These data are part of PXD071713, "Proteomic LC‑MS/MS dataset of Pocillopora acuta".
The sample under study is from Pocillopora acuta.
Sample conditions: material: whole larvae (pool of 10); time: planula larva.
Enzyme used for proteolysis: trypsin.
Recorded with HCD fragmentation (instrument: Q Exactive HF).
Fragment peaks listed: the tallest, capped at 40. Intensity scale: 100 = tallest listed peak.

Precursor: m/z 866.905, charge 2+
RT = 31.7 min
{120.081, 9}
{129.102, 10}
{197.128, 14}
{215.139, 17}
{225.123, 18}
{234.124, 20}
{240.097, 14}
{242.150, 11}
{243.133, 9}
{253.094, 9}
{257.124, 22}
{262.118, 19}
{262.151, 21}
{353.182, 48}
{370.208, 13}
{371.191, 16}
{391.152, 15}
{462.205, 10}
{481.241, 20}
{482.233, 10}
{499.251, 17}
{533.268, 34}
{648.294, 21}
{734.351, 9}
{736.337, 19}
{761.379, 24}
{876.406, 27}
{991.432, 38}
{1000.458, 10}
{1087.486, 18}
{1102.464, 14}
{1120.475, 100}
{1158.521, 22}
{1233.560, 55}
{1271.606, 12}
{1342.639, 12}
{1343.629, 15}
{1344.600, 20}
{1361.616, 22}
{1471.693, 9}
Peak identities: y6 at 734.351, y8 at 1000.458, y9 at 1087.486, y10 at 1158.521, y11 at 1271.606, y12 at 1342.639, y13 at 1471.693, y13(2+) at 736.337, b2 at 262.118, b4 at 462.205, y1-H2O at 129.102, a2 at 234.124, immonium F at 120.081
Shortlist:
1. NFEALASHEFGYGYK: 98%
Modified residues: none | Theoretical neutral mass: 1731.7893 Da | Matched intensity: 22% | Bonds covered: 7 of 14 | Precursor neutral mass: 1731.795 Da | Stretches of unproven order: N1-F2, H8-E9, F10-K15
Probable co-eluting peptide: ELQQIEDDLDAAESR, charge 2, m/z 866.40; its peaks: b2 at 243.133, y2 at 262.151, b3 at 371.191, b4 at 499.251, y5 at 533.268, y6 at 648.294, y7 at 761.379, y8 at 876.406, y9 at 991.432, y10 at 1120.475, y11 at 1233.560, y12 at 1361.616